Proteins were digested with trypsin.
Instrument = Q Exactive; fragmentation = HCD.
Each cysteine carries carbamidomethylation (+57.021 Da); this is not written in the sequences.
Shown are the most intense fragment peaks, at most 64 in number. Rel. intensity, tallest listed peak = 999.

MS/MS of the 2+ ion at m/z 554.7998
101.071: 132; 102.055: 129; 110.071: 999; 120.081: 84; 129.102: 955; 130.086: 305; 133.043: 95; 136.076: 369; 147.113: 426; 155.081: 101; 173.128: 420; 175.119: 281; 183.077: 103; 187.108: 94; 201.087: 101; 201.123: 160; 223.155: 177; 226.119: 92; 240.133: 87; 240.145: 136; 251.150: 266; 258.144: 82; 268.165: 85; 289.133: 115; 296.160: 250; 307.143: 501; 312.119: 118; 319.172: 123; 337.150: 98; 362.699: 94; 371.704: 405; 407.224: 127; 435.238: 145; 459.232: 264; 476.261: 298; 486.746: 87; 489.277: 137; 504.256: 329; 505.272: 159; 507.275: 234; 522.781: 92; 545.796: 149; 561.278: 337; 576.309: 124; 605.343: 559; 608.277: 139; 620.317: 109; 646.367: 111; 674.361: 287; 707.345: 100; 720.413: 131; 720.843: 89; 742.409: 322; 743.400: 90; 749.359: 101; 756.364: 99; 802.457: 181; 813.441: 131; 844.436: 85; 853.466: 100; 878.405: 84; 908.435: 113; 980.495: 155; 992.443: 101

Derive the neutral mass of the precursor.
1107.585 Da = 2 × (m/z − 1.00728).

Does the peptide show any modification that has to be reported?
Yes, as follows: cyclisation to pyroglutamate on the N-terminus.

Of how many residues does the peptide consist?
Residue count: 10.

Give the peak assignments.
147.113 y1 +K | 307.143 y2 +C | 435.238 y3 +K | 605.343 y5 +GL | 742.409 y6 +H | 371.704 y6 2+ | 813.441 y7 +A | 407.224 y7 2+ | 183.077 b2 +[-17.0265]-QA | 296.160 b3 +L | 504.256 b5 +AH | 561.278 b6 +G | 674.361 b7 +L | 802.457 b8 +K | 129.102 y1-H2O | 130.086 y1-NH3 | 289.133 y2-H2O | 155.081 a2 | 268.165 a3 | 476.261 a5 | 646.367 a7 | 545.796 p-H2O 2+ | 101.071 imm(Q) | 110.071 imm(H) | 133.043 imm(C(cam))

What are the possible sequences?
[-17.0265]-QALAHGLKCK
Estimated probability: 0.99

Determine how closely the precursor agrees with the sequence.
The error is -0.8 ppm, given a calculated m/z of 554.8002.

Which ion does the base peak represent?
The ion imm(H) accounts for m/z 110.071: the immonium ion of histidine.